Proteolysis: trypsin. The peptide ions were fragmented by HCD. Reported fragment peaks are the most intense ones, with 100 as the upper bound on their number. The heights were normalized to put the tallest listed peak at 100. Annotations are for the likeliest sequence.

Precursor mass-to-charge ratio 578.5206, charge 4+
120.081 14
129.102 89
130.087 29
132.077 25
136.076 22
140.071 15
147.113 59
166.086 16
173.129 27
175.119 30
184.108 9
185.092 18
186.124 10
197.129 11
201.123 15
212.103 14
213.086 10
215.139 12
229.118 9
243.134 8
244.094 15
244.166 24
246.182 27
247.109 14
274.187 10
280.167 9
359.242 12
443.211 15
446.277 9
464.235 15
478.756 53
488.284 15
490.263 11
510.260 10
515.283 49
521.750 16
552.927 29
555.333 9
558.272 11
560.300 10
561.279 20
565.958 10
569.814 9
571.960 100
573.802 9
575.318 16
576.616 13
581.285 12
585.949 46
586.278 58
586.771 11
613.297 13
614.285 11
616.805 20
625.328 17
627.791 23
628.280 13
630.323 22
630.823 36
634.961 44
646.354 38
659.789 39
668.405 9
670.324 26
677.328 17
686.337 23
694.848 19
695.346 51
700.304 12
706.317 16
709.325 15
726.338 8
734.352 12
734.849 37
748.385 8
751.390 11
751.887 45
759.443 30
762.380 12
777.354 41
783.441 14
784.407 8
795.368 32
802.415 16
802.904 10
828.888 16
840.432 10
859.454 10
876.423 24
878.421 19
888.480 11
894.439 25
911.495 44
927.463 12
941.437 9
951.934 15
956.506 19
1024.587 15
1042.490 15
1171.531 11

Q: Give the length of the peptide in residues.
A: Peptide length = 21 residues.

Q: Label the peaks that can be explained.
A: y1 +R (175.119); y3 +AL (359.242); y4 +E (488.284); y7 +SQH (840.432); y8 +S (927.463); y8^2 (464.235); y9 +D (1042.490); y9^2 (521.750); y10 +E (1171.531); y10^2 (586.278); y11^2 +M[+15.9949] (659.789); y12^2 +V (709.325); b8 (795.368); b9 +V (894.439); y11-64^2 (627.791); y12-64^2 (677.328); y16-18^2 (878.421); b7-18 (706.317); b8-18 (777.354); b9-18 (876.423)

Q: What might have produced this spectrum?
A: EGVDHSVAVVM[+15.9949]EDSSQHEALR
Reliability: very high

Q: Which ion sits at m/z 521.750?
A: The annotation at m/z 521.750 is y9^2, which stands for the last 9 residues (DSSQHEALR), charge 2+.

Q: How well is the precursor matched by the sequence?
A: The expected m/z is 578.5209, making the error -0.6 ppm.